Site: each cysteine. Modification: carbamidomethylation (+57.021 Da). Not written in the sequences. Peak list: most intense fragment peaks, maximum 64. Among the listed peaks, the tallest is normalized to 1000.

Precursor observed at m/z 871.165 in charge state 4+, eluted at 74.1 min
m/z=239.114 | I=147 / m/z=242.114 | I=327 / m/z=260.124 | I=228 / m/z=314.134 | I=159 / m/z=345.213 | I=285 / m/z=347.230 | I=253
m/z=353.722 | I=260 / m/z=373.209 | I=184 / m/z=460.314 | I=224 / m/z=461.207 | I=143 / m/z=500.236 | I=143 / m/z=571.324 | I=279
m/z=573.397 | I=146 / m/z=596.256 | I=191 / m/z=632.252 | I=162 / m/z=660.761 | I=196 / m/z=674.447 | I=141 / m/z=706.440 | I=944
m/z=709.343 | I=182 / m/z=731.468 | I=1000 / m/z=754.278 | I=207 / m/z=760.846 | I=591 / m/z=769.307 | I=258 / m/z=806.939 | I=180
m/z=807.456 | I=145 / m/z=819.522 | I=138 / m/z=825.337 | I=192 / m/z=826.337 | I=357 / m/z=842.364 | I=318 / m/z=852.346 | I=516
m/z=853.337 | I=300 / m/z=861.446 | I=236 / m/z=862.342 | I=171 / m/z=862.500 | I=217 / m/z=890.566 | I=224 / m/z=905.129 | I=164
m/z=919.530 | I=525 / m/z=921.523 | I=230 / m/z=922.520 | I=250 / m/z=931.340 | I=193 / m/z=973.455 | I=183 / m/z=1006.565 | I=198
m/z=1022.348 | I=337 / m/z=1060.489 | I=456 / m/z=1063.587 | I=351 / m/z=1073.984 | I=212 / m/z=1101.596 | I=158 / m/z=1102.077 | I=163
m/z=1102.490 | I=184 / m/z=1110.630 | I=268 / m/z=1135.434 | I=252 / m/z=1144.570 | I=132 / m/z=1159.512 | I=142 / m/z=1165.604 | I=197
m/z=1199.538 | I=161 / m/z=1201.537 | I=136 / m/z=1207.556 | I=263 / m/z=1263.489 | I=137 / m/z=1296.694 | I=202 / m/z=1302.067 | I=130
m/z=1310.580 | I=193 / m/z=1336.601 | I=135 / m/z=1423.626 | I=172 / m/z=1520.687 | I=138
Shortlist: {"[Acetyl]-KEAESCDCLQGFQLTHSLGGGTGSGMGTLLISK": "35%", "[Acetyl]-KEAESCDCLQGFQLTHSLGGGTGSGMGTLLLSK": "35%"}
Mass alone cannot separate the I and L versions.
Fragment assignments for the leading candidate:
- 347.23: y3
- 460.31: y4
- 573.40: y5
- 674.45: y6
- 731.47: y7
- 862.50: y8
- 919.53: y9
- 1006.57: y10
- 1063.59: y11
- 500.24: b4
- 1022.35: b8
- 1135.43: b9
- 1263.49: b10
- 632.25: b10 2+
- 660.76: b11 2+
- 1073.98: b18 2+
- 1102.49: b19 2+
- 1159.51: b21 2+
- 1310.58: b25 2+
- 1165.60: y24-NH3 2+
- 1201.54: b22-NH3 2+
- 1302.07: b25-NH3 2+

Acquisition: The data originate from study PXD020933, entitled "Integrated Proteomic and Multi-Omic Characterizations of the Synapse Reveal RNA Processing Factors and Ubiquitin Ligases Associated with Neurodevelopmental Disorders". Species in the dataset: Homo sapiens and Mus musculus. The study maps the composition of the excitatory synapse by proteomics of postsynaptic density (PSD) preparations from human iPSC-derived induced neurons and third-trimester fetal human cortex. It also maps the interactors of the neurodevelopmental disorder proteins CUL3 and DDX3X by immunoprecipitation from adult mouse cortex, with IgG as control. Sample conditions: strain: hiPSC-derived induced neurons; material: induced neurons; time: 3 weeks; extract: postsynaptic density fraction. Peptides were produced with trypsin as the protease. Spectra were acquired by HCD fragmentation; the instrument was Q Exactive.